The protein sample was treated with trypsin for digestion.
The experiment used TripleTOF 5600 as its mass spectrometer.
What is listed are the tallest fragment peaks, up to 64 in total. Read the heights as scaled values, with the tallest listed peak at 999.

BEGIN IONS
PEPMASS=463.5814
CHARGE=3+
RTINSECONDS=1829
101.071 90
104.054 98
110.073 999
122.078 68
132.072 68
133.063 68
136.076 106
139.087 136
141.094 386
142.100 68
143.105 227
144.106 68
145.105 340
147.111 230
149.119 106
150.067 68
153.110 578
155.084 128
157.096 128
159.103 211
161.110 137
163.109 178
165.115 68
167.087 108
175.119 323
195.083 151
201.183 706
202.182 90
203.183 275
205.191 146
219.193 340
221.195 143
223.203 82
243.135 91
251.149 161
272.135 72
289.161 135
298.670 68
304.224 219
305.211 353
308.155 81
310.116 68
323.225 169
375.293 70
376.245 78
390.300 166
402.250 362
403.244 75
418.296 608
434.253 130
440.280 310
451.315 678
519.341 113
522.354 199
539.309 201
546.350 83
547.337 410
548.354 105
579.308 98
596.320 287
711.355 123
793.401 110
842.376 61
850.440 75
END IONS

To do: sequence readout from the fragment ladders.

Precursor: m/z 463.5814; charge: 3+; neutral mass: 1387.722 Da.

Series: y; read from: C-terminus; start: water plus a proton (19.018):
y1 175.119: +156.101 = R
y2 289.161: +114.042 = N
y3 402.250: +113.089 = L/I
y4 539.309: +137.059 = H
y5 596.320: +57.011 = G
y6 711.355: +115.035 = D
From the final y ion to the full peptide (MH+): 677.37 = a stretch that the mass alone does not identify

Starting from a proton (1.007), the b series reads from the N-terminus:
b1 418.296: +417.289 = L/I with the terminal +304.21
b2 547.337: +129.041 = E
b4 793.401: +246.064 = a gap that fits C(+45.99) + P, or D + M (order open)
b5 850.440: +57.039 = G

Across the two ladders, b 547.337 to the complement of y 711.355: 131.04 = M

For the matched peptide, (+304.21)-LEMDGHLNR, the calculated mass is 1387.718 Da. These steps cannot tell L from I.

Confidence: 99%
Fragment assignments:
* 104.054 = imm. M
* 110.073 = imm. H
* 175.119 = y_1
* 272.135 = y_2-NH3
* 289.161 = y_2
* 298.670 = y_5++
* 305.211 = whole tag
* 310.116 = int(DGH)
* 390.300 = a_1
* 402.250 = y_3
* 418.296 = b_1
* 519.341 = a_2
* 539.309 = y_4
* 547.337 = b_2
* 579.308 = y_5-NH3
* 596.320 = y_5
* 711.355 = y_6
* 793.401 = b_4
* 850.440 = b_5